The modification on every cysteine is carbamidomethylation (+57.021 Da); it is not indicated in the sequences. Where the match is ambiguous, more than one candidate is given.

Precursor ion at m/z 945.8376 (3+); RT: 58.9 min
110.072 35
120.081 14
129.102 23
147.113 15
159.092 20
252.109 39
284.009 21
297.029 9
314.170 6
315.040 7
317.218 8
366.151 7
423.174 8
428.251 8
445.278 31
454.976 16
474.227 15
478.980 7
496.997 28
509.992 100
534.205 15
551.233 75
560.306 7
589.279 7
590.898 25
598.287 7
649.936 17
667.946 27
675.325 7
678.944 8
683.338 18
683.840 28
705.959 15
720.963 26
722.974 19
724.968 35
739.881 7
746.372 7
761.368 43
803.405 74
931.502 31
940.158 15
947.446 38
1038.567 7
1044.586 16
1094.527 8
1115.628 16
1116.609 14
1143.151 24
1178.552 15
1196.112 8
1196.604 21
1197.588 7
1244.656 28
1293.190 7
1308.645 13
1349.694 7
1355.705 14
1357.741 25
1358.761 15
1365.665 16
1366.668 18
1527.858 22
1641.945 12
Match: HNNGQPIWFTLGILEALKGWDQGLK
Conf.: 99%
Other candidates: none close
Mods: none | Chemical formula: C132H199N35O35 | Calculated mass: 2834.4868 Da | Precursor error: +1.5 ppm | Matched intensity: 65% | Bonds covered: 21 of 24 | Observed mass: 2834.491 Da | Order taken from the database: H1-N2, P6-I7, G23-L24
Annotation: b5 = 551.233, y7 = 803.405, b7 = 761.368, b2 = 252.109, b8 = 947.446, H immonium = 110.072, y8 = 931.502, y4 = 445.278, b12^2 iso1 = 683.840, y11 = 1244.656, y12 = 1357.741, y20^2 = 1143.151, y1-18 = 129.102, y14 = 1527.858, b21^2 iso1 = 1196.604, W immonium = 159.092, b12^2 = 683.338, b12 iso1 = 1366.668, y9 = 1044.586, b12 = 1365.665, y10 = 1115.628, y1 = 147.113, precursor-17^3 = 940.158, b10-17 = 1178.552, b5-17 = 534.205, b8^2 = 474.227, F immonium = 120.081, b11 = 1308.645, b4 = 423.174, b21^2 = 1196.112, y3 = 317.218, b9 = 1094.527, y4-17 = 428.251, b13^2 = 739.881, b10^2 = 598.287, y5 = 560.306, b10-18^2 = 589.279, b3 = 366.151, y6 = 746.372, LEA internal = 314.170

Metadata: Origin (species): Homo sapiens. Digestion was done with trypsin. Acquired with HCD fragmentation.